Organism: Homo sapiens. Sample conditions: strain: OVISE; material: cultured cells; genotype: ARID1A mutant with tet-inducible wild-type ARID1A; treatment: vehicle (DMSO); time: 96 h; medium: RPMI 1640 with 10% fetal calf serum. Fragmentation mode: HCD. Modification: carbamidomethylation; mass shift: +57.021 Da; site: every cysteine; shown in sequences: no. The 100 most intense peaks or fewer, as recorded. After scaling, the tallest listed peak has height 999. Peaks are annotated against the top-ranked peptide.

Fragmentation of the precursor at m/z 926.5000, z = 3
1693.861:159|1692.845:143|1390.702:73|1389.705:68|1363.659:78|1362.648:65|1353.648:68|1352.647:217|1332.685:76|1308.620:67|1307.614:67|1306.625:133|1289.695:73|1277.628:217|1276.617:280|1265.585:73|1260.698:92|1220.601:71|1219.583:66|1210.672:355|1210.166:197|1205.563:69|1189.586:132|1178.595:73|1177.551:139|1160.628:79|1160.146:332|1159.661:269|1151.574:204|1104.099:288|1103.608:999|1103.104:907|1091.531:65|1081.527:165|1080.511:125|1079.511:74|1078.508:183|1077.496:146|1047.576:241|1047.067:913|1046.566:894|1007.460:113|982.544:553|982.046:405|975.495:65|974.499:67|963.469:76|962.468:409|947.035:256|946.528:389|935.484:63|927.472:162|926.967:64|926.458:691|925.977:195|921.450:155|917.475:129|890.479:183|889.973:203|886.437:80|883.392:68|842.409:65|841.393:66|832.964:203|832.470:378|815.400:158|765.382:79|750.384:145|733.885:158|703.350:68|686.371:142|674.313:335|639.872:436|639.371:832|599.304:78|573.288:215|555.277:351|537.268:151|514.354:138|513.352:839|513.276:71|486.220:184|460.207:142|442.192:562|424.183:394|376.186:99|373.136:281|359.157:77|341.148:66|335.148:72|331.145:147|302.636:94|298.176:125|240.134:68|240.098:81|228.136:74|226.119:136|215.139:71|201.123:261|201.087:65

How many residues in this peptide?
It contains 25 residues.

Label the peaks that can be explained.
513.35 = y4, 639.37 = y11++, 832.47 = y14++ +CIL, 889.97 = y15++ +D, 946.53 = y16++ +L, 982.05 = y17++ +A, 1046.57 = y18++ +E, 1103.10 = y19++ +L, 1159.66 = y20++ +L, 1210.17 = y21++ +T, 1260.70 = y22++ +T, 201.09 = b2 +[+42.0106]-AS, 359.16 = b4 +GT, 460.21 = b5 +T, 573.29 = b6 +L, 686.37 = b7 +L, 240.10 = b3-H2O, 341.15 = b4-H2O, 442.19 = b5-H2O, 555.28 = b6-H2O, 215.14 = int. TL, 514.35 = y4 iso1, 639.87 = y11++ iso1, 890.48 = y15++ iso1, 947.04 = y16++ iso1, 982.54 = y17++ iso1, 1047.07 = y18++ iso1, 1047.58 = y18++ iso2, 1103.61 = y19++ iso1, 1210.67 = y21++ iso1

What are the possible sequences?
1. [+42.0106]-ASGTTLLEALDCILPPTRPTDKPLR [0.99]